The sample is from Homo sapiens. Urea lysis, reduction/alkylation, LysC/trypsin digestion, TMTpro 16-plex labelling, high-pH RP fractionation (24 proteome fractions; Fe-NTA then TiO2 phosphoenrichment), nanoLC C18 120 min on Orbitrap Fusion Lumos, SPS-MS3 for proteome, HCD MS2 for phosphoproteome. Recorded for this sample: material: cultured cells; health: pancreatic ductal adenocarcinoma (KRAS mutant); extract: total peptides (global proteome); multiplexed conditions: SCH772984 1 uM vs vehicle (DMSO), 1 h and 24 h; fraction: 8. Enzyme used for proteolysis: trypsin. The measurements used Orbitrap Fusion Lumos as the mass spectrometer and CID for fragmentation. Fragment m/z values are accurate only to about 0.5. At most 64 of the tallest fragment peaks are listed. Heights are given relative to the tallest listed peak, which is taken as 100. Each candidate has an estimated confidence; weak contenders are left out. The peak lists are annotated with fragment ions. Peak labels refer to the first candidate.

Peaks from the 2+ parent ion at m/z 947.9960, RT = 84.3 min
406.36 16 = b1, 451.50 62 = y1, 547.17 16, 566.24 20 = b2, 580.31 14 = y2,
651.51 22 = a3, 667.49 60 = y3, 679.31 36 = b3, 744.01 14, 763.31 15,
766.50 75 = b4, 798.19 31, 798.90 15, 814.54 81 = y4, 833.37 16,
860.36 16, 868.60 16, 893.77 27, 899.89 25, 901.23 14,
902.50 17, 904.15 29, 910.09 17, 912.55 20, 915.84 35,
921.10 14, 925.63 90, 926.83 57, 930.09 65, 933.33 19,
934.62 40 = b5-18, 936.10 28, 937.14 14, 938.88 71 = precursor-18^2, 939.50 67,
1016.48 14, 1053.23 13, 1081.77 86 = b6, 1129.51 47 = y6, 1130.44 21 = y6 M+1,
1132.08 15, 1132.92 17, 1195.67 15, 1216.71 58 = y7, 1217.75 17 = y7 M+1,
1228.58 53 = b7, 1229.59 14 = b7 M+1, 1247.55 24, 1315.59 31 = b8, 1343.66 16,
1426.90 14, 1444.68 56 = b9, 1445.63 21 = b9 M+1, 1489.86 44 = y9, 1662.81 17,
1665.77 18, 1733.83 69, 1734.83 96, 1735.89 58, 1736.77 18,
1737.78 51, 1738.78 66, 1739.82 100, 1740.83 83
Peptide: (tmtpro)-TC(cam)LSWEFSEK(tmtpro) (prob. 99%)
Modified residues: a TMTpro tag on the N-terminus, carbamidomethylation on C2 and a TMTpro tag on K10
Chemical formula: C73[13C]14H133N15[15N]4O25S
Calculated mass: 1893.9792 Da
Taxon: Homo sapiens